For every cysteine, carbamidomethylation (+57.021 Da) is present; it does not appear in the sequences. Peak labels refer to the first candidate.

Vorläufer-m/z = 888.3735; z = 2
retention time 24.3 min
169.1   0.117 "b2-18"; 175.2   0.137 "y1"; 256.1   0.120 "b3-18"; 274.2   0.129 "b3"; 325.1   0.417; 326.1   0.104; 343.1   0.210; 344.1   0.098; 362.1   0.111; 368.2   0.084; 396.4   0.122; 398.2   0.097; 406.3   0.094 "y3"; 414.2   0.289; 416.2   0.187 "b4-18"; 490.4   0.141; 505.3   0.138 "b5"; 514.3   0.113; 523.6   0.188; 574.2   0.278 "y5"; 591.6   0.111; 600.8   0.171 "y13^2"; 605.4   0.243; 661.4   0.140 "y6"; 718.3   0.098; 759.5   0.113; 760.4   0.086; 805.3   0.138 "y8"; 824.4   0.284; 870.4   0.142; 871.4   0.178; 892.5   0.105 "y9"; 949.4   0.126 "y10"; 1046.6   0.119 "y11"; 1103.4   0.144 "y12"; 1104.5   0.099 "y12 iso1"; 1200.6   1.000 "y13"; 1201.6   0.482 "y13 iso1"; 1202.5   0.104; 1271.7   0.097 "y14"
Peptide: (+42.01)-SGSCAAPGPGSGSSPAACR
Probability correct: 0.99
Calculated mass: 1774.7363 Da; Intensity explained: 53%; Bonds covered: 12 of 18; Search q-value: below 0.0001; From protein: DENN domain-containing protein 5B (DENND5B, Q6ZUT9); Residues: 2-20; Taxon: Homo sapiens; Observed mass: 1774.732 Da; Residues whose order the peaks leave open: S1-S3, C4-A5, G12-S13, P15-A16, A17-C18

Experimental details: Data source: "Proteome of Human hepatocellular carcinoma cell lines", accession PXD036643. Sampled organism(s): Homo sapiens. The sample: run type: fraction series; strain: HCCLM3; material: cultured cells; health: hepatocellular carcinoma; medium: DMEM with 10% fetal bovine serum; extract: whole-cell lysate tryptic peptides, high-pH reversed-phase fractionated; fraction: 2. The digestion used trypsin. Fragment spectra were generated by HCD and measured on Q Exactive HF. Fragments were measured at unit resolution, so match them within 0.5 m/z.